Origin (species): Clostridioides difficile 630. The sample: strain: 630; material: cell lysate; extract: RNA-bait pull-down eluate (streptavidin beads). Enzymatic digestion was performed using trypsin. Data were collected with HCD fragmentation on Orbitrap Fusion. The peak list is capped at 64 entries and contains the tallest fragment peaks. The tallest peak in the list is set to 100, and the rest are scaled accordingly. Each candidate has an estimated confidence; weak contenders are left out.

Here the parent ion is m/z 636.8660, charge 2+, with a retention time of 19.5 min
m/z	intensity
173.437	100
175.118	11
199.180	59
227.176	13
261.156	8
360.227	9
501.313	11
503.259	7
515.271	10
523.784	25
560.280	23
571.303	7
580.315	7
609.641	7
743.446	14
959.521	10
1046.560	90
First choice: IISSENKNLVR (prob. 0.99)
Formula: C54H97N17O18
Share of listed intensity explained: 61%
Bond coverage: 6 of 10
Residues the ladder does not order: S4-E5, N6-K7, N8-V10
Peak identities: y1 (175.118), y4 (501.313), y6 (743.446), y8 (959.521), y9 (1046.560), y9 2+ (523.784), y10 2+ (580.315), b2 (227.176), y9-NH3 2+ (515.271), a2 (199.180)